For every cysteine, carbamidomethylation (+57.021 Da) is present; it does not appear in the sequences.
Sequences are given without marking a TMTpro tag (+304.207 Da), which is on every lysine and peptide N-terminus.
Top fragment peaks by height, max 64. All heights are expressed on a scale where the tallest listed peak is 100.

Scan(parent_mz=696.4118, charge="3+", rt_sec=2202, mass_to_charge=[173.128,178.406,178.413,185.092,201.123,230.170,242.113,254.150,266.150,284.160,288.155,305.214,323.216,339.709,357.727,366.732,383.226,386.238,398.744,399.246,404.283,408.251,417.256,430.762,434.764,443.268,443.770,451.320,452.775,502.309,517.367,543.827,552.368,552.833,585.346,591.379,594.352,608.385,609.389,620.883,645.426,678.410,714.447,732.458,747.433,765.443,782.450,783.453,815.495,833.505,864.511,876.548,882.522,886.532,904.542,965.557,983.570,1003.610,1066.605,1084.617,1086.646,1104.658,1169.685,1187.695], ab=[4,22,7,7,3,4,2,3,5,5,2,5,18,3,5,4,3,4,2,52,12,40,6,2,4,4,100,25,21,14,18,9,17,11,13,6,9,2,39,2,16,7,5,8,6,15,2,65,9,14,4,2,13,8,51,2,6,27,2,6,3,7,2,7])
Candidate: VIQSTAVTTVSSGTK (prob. 99%)
Formula: C78[13C]14H161N19[15N]4O30
Mass error: +0.2 ppm
Explained intensity: 52%
Bonds covered: 13 of 14
Organism: Homo sapiens
Measured neutral mass: 2086.214 Da
Cleavage: one end was not made by the enzyme
Order not shown by the fragments: none
Peaks accounted for:
173.128 int. VT-CO
201.123 int. VT
288.155 int. TVS
305.214 whole tag
339.709 y4-H2O++
383.226 y5-H2O++
404.283 b1+
451.320 y1+
517.367 b2+
552.368 y2+
591.379 y3-H2O+
609.389 y3+
645.426 b3+
678.410 y4-H2O+
714.447 b4-H2O+
732.458 b4+
765.443 y5-H2O+
783.453 y5+
815.495 b5-H2O+
833.505 b5+
864.511 y6-H2O+
876.548 a6+
882.522 y6+
886.532 b6-H2O+
904.542 b6+
965.557 y7-H2O+
983.570 y7+
1003.610 b7+
1066.605 y8-H2O+
1084.617 y8+
1086.646 b8-H2O+
1104.658 b8+
1187.695 b9-H2O+

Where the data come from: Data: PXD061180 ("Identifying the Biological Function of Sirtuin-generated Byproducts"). The origin of the sample is Homo sapiens. The sample: strain: HCT116; material: cell lysate; extract: soluble fraction after 48-58 °C heat gradient; multiplexed treatments: water control, O-acetyl-ADP-ribose, ADP-ribose, nicotinamide, NAD, AMP (1 mM each). The sample was digested using trypsin. Acquisition details: instrument Orbitrap Fusion Lumos, fragmentation HCD.